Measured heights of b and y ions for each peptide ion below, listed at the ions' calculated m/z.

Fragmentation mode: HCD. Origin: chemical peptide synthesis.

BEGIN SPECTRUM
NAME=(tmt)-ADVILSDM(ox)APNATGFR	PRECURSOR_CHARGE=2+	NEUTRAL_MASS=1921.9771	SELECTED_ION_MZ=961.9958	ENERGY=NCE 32
m/e	intensity	Ion
175.12	19	y1
301.21	24	b1
322.19	2	y2
379.21	11	y3
416.23	100	b2
480.26	5	y4
515.30	60	b3
551.29	5	y5
628.39	68	b4
648.31	2	y12^2
741.47	43	b5
762.39	26	y7
828.50	13	b6
833.43	16	y8
943.53	57	b7
980.46	20	y9
1090.57	6	b8
1095.49	4	y10
1161.60	11	b9
1182.52	13	y11
1295.60	14	y12
1372.70	1	b11
1408.69	8	y13
1443.74	25	b12
1507.76	11	y14
1622.78	3	y15
1748.87	2	b15
END SPECTRUM

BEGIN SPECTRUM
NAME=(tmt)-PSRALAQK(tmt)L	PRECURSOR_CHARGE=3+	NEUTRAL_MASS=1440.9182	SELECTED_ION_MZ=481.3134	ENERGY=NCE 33
m/e	intensity	Ion
132.10	21	y1
285.68	35	b3^2
309.21	8	y3^2
321.20	12	b4^2
377.74	9	b5^2
413.26	26	b6^2
477.29	21	b7^2
489.36	100	y2
558.36	9	y8^2
617.42	58	y3
688.46	61	y4
801.54	15	y5
872.58	18	y6
END SPECTRUM

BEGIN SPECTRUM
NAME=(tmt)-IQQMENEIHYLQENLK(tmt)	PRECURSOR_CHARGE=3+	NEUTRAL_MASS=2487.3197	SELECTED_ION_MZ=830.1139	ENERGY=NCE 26
m/e	intensity	Ion
343.25	11	b1
376.28	39	y1
489.36	13	y2
603.40	24	y3
637.36	25	y8^2
676.85	100	b9^2
693.90	18	y9^2
732.45	28	y4
758.38	81	b10^2
814.92	42	b11^2
859.45	7	b5
860.50	38	y5
878.95	29	b12^2
879.96	7	y12^2
943.47	24	b13^2
973.59	44	y6
1000.49	12	b14^2
1057.03	8	b15^2
1073.54	9	y15^2
1102.54	23	b7
1136.65	33	y7
1215.62	29	b8
1273.71	8	y8
END SPECTRUM

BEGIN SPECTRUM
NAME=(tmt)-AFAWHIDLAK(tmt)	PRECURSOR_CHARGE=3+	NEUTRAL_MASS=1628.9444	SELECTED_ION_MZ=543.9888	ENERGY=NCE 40
m/e	intensity	Ion
224.16	1	y2^2
301.21	16	b1
376.28	41	y1
421.73	22	b5^2
447.31	44	y2
448.28	31	b2
463.29	3	y6^2
478.27	2	b6^2
519.31	100	b3
535.78	20	b7^2
560.40	42	y3
592.33	1	b8^2
675.42	59	y4
705.39	52	b4
788.51	21	y5
842.45	4	b5
925.57	2	y6
END SPECTRUM

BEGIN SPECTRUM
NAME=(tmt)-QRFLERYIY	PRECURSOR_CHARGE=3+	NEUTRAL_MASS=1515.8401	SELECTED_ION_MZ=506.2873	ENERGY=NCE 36
m/e	intensity	Ion
120.08	17	imm F
182.08	27	y1
257.67	18	b2^2
295.17	5	y2
331.20	2	b3^2
358.23	11	b1
387.74	7	b4^2
452.27	100	b5^2
530.32	7	b6^2
580.32	10	y8^2
611.85	6	b7^2
614.33	12	y4
743.37	22	y5
856.46	18	y6
903.52	5	b5
1003.52	20	y7
END SPECTRUM

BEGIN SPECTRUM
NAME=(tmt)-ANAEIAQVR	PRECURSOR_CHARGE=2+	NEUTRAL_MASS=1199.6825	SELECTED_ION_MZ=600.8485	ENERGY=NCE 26
m/e	intensity	Ion
175.12	100	y1
274.19	7	y2
301.21	42	b1
402.25	7	y3
415.25	21	b2
473.28	13	y4
486.29	19	b3
586.37	83	y5
615.33	96	b4
715.41	14	y6
728.41	61	b5
786.45	18	y7
799.45	50	b6
900.49	60	y8
927.51	69	b7
1026.58	61	b8
END SPECTRUM

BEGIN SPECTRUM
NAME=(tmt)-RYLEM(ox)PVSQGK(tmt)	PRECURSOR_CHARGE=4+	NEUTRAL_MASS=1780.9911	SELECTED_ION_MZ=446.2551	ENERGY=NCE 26
m/e	intensity	Ion
217.15	3	y2^2
275.17	2	b2^2
281.18	2	y3^2
324.70	2	y4^2
331.71	4	b3^2
376.28	10	y1
386.27	2	b1
396.23	15	b4^2
433.30	53	y2
469.75	100	b5^2
518.28	2	b6^2
561.36	11	y3
567.81	25	b7^2
611.33	21	b8^2
648.39	39	y4
675.36	2	b9^2
END SPECTRUM

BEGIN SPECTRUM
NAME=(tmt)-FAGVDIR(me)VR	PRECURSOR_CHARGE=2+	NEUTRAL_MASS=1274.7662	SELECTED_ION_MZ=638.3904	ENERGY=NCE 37
m/e	intensity	Ion
175.12	14	y1
274.19	4	y2
279.20	2	y4^2
377.24	25	b1
448.28	13	b2
450.27	2	y8^2
501.80	8	b7^2
505.30	10	b3
551.33	7	b8^2
557.39	49	y4
604.37	10	b4
672.42	4	y5
719.39	100	b5
828.51	4	y7
832.48	4	b6
899.54	7	y8
1002.59	2	b7
END SPECTRUM

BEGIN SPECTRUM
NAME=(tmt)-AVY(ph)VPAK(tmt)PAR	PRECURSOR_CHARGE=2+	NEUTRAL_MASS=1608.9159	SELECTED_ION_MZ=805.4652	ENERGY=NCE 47
m/e	intensity	Ion
175.12	48	y1
246.16	4	y2
301.21	100	b1
343.21	48	y3
386.26	6	y5^2
400.28	75	b2
434.78	3	y6^2
643.31	45	b3
700.47	12	y4
742.37	16	b4
771.50	3	y5
868.56	26	y6
910.46	4	b6
1309.72	1	y9
END SPECTRUM

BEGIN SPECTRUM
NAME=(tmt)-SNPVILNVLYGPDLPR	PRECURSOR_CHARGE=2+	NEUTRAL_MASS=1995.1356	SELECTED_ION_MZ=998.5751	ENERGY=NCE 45
m/e	intensity	Ion
175.12	69	y1
272.17	49	y2
317.20	67	b1
385.26	80	y3
431.25	100	b2
528.30	42	b3
597.34	5	y5
627.37	69	b4
654.36	9	y6
740.45	39	b5
817.42	7	y7
853.53	13	b6
930.50	4	y8
967.58	17	b7
1029.57	4	y9
1066.65	3	b8
1143.62	4	y10
1256.70	3	y11
1369.78	2	y12
1565.91	3	y14
END SPECTRUM

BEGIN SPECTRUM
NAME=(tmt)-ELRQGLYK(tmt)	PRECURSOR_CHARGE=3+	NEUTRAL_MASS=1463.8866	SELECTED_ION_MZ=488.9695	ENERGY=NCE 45
m/e	intensity	Ion
314.70	21	b3^2
359.21	85	b1
376.28	100	y1
378.73	3	b4^2
407.24	7	b5^2
463.78	5	b6^2
472.30	40	b2
497.31	2	y6^2
539.34	81	y2
545.32	2	b7^2
553.85	12	y7^2
628.40	18	b3
652.42	12	y3
709.44	24	y4
813.48	3	b5
837.50	7	y5
926.56	2	b6
1089.63	3	b7
END SPECTRUM

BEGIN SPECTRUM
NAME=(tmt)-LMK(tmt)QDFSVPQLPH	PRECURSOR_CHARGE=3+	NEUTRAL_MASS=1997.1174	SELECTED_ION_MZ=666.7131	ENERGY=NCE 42
m/e	intensity	Ion
156.08	100	y1
253.13	58	y2
343.25	10	b1
366.21	2	y3
416.28	7	b3^2
474.29	6	b2
480.31	7	b4^2
537.82	95	b5^2
591.32	1	y5
611.36	33	b6^2
654.87	80	b7^2
704.41	20	b8^2
752.93	2	b9^2
816.96	3	b10^2
831.55	2	b3
959.61	1	b4
1074.64	5	b5
1221.71	3	b6
1308.74	5	b7
1407.81	2	b8
END SPECTRUM

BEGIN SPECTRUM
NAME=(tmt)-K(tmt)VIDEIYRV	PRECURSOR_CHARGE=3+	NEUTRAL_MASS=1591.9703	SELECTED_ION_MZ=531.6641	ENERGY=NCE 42
m/e	intensity	Ion
118.09	3	y1
274.19	4	y2
294.22	25	b1^2
343.75	22	b2^2
400.29	9	b3^2
437.25	5	y3
457.81	81	b4^2
522.33	100	b5^2
550.33	10	y4
578.87	28	b6^2
587.43	4	b1
660.40	9	b7^2
679.38	26	y5
686.50	2	b2
794.40	9	y6
907.49	11	y7
914.61	2	b4
1006.56	6	y8
1043.65	5	b5
END SPECTRUM